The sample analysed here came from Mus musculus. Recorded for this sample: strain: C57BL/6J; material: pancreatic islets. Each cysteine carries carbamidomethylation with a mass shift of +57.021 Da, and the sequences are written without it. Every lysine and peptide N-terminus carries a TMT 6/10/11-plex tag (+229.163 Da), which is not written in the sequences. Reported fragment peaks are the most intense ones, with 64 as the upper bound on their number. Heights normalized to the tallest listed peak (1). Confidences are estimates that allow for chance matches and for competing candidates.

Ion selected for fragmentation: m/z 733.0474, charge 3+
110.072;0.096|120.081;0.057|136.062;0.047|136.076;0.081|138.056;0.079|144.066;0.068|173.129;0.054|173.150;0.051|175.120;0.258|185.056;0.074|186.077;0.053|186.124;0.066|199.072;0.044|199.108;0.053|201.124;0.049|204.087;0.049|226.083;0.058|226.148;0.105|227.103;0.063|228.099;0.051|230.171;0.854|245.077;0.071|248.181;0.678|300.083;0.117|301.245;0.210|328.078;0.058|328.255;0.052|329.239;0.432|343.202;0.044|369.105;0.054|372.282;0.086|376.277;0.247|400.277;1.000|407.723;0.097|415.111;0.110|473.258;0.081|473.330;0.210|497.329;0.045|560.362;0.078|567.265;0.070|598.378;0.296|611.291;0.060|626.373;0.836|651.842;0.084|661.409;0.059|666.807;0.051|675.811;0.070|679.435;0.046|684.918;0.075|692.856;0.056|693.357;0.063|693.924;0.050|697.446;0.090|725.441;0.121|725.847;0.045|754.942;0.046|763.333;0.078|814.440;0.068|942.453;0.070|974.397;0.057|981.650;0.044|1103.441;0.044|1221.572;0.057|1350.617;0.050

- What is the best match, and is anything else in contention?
  VAEERY[Phospho]KT[Phospho]EPK (confidence 99%)

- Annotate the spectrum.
  y1 376.28 | y2 473.33 | b1 329.24 | b2 400.28 | a1 301.25 | a2 372.28 | imm Y 136.08 | whole tag 230.17

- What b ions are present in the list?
  b1 and b2.